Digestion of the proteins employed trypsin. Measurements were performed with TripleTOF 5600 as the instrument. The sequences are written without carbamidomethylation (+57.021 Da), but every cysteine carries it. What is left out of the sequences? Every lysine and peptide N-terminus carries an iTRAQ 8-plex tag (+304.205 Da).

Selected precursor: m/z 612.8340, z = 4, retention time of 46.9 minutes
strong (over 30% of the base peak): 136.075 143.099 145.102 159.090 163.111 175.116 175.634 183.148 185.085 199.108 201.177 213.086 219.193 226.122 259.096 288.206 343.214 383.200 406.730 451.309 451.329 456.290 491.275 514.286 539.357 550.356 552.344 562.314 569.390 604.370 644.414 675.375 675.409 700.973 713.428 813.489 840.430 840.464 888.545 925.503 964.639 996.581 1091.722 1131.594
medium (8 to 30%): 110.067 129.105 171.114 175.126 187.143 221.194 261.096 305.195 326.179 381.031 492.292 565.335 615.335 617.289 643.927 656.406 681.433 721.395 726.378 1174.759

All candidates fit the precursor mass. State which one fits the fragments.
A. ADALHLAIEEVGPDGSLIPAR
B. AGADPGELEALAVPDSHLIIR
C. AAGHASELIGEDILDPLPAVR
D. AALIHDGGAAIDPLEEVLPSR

ADALHLAIEEVGPDGSLIPAR, labeled A.

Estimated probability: 99%
Peak identities:
mz,ion
175.116,y1
343.214,y3
456.290,y4
656.406,y6
713.428,y7
925.503,y9
491.275,b2
562.314,b3
675.409,b4
406.730,b5(2+)
996.581,b7
326.179,y3-NH3
552.344,y5-NH3
675.375,b10-H2O(2+)